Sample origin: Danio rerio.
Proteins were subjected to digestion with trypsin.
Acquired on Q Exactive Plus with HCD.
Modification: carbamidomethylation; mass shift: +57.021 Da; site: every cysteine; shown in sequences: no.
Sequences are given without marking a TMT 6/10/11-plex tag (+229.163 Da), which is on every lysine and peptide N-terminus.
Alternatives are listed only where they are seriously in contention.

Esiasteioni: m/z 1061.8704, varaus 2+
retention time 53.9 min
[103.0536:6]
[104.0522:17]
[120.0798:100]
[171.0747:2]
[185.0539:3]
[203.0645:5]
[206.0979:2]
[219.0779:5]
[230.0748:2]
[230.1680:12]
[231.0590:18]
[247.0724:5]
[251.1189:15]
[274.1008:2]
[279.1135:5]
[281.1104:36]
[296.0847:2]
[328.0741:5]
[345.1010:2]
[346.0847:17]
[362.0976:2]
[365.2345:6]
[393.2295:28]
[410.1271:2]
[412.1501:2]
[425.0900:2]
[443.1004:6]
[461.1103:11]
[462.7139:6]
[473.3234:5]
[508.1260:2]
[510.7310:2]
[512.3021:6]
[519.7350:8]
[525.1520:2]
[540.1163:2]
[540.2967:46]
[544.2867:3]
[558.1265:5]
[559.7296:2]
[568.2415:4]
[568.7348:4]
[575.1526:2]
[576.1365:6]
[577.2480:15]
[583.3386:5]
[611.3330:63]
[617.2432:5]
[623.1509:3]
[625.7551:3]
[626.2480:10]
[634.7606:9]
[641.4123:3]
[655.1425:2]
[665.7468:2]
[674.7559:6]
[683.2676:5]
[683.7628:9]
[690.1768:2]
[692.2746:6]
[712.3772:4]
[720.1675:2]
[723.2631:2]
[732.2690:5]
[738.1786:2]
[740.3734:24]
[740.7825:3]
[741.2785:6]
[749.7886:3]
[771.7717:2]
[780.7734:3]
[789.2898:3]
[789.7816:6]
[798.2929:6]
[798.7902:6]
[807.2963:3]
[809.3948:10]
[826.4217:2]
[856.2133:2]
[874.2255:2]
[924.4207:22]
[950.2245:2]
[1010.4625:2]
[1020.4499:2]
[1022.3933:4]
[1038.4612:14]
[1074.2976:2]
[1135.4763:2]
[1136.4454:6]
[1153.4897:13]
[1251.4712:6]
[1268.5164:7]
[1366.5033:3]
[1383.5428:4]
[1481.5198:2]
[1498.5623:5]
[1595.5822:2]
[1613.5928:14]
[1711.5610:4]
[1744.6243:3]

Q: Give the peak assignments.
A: 281.1104 -> y2, 412.1501 -> y3, 393.2295 -> b1, 540.2967 -> b2, 611.3330 -> b3, 740.3734 -> b4, 1022.3933 -> b6, 1136.4454 -> b7, 1251.4712 -> b8, 1366.5033 -> b9, 1481.5198 -> b10, 1711.5610 -> b12, 809.3948 -> b5-H3PO4, 924.4207 -> b6-H3PO4, 1038.4612 -> b7-H3PO4, 1153.4897 -> b8-H3PO4, 1268.5164 -> b9-H3PO4, 1383.5428 -> b10-H3PO4, 1498.5623 -> b11-H3PO4, 1613.5928 -> b12-H3PO4, 1744.6243 -> b13-H3PO4, 365.2345 -> a1, 512.3021 -> a2, 583.3386 -> a3, 712.3772 -> a4, 203.0645 -> int DD-CO, 219.0779 -> int DM-CO, 230.0748 -> int DN, 231.0590 -> int DD, 247.0724 -> int DM, 251.1189 -> int MF-CO, 279.1135 -> int MF, 345.1010 -> int DND, 346.0847 -> int DDD, 362.0976 -> int DDM, 461.1103 -> int DDDD, 104.0522 -> M immonium, 120.0798 -> F immonium, 230.1680 -> tag ion

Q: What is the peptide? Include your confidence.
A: YFAES(+79.97)DNDDDDDMFD
Confidence: 99%